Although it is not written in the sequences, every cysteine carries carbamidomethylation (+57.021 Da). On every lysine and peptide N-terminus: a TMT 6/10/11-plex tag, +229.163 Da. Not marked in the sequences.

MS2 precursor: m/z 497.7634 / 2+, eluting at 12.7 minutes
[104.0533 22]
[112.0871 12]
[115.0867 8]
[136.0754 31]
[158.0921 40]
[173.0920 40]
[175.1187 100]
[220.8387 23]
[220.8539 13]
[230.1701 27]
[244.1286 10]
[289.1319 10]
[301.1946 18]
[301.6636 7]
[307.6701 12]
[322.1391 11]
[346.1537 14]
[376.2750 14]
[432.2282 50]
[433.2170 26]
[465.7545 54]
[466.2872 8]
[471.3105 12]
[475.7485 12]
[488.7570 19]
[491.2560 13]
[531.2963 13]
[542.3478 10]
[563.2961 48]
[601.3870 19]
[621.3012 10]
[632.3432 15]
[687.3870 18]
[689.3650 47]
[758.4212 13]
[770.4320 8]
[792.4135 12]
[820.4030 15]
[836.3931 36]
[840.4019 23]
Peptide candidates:
1. SDVTGMR - firm, 98%
Modifications: only the fixed ones
Calculated monoisotopic mass: 993.5116 Da
Error: +0.6 ppm
Bonds covered: 5 of 6
Source protein: AAA family ATPase (DQK91_01660, A0A6P1ZLI4)
Order not fixed by the main ion series: S1-D2
Peak annotations: imm M at 104.0533, imm R-NH3 at 112.0871, y1-NH3 at 158.0921, y1 at 175.1187, tag ion at 230.1701, y2-NH3 at 289.1319, y3-NH3 at 346.1537, b2 at 432.2282, precursor-H2O++ at 488.7570, b3 at 531.2963, y5 at 563.2961, b4 at 632.3432, b5 at 689.3650, a6 at 792.4135, b6 at 820.4030

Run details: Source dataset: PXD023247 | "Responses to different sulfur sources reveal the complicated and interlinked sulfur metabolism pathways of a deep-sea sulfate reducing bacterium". The sample analysed here came from Oceanidesulfovibrio marinus. The proteins were cleaved with trypsin. Peptides were fragmented with HCD and the spectra were recorded on Q Exactive Plus.